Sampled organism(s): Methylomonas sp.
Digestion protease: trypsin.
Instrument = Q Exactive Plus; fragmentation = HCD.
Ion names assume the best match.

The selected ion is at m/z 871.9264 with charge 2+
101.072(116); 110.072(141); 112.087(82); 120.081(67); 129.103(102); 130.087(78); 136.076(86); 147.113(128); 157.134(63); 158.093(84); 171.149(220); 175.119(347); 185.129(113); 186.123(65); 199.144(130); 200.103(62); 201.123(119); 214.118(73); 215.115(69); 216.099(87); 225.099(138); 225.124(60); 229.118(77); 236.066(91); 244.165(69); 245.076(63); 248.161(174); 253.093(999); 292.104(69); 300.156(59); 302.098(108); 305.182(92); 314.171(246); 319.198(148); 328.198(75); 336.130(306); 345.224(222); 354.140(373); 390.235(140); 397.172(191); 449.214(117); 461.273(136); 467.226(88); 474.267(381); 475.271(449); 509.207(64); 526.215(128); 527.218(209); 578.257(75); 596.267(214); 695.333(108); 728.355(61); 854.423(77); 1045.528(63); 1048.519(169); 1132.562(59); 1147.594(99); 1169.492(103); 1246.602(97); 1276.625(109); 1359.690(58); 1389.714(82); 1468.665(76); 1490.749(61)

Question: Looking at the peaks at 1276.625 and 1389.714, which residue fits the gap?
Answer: The interval measures 113.089 and matches leucine or isoleucine (L/I), residue mass 113.084.

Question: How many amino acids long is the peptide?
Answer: Residue count: 16.

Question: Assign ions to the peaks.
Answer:
110.072	H immonium
129.103	y1-H2O
130.087	y1-NH3
147.113	y1
157.134	LA-CO internal
185.129	LA internal
201.123	EV-CO internal
214.118	AAA internal
225.099	a2
229.118	EV internal
248.161	y2
253.093	b2
314.171	ELA internal
319.198	y3
336.130	b3-H2O
354.140	b3
390.235	y4
449.214	b4-H2O
461.273	y5
467.226	b4
578.257	b5-H2O
596.267	b5
695.333	b6
1048.519	y10
1147.594	y11
1169.492	b10
1276.625	y12
1389.714	y13
1490.749	y14

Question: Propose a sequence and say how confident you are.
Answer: DHTLEVSEEELAAATK
Confidence: very high

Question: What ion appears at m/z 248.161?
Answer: m/z 248.161 is assigned as y2, that is, the last 2 residues (TK), charge 1+.

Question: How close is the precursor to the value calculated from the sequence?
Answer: The m/z calculates to 871.9258, so the error is +0.7 ppm.

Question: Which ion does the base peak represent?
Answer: You are looking at b2 at m/z 253.093, which corresponds to the first 2 residues (DH), charge 1+.